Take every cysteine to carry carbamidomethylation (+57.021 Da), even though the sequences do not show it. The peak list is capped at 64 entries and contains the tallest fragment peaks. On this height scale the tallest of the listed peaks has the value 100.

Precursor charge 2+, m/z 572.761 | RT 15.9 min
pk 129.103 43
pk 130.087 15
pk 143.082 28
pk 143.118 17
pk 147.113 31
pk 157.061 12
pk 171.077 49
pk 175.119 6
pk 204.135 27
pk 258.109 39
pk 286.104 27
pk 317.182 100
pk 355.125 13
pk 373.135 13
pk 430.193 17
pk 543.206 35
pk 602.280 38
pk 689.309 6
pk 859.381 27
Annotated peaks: 129.10 [y1-H2O], 130.09 [y1-NH3], 143.08 [int(P[+15.9949]G-CO)], 147.11 [y1], 171.08 [int(P[+15.9949]G)], 204.14 [y2], 258.11 [int(P[+15.9949]GS)], 286.10 [int(P[+15.9949]GD)], 317.18 [y3], 373.14 [int(SP[+15.9949]GD)], 430.19 [y9 2+], 543.21 [int(P[+15.9949]GSP[+15.9949]GD)], 602.28 [y6], 689.31 [y7], 859.38 [y9]
Possible peptides:
* DGIP[+15.9949]GSP[+15.9949]GDP[+15.9949]GK, likely

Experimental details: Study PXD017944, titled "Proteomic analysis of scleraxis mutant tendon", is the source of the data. This one is from Mus musculus. The study asks how the tendon lineage factor scleraxis modulates tendon cell activity during growth. Plantaris tendons from wild type and scleraxis mutant mice were collected after 7 and 14 days of mechanical overload (n=4 per group) and analysed by label-free proteomics. Conditions of this sample: material: plantaris tendon; genotype: scleraxis mutant; treatment: mechanical overload; time: 7 days overload; extract: 4 M guanidine-HCl soluble fraction. The sample was digested using trypsin. Tandem mass spectra were obtained on Q Exactive.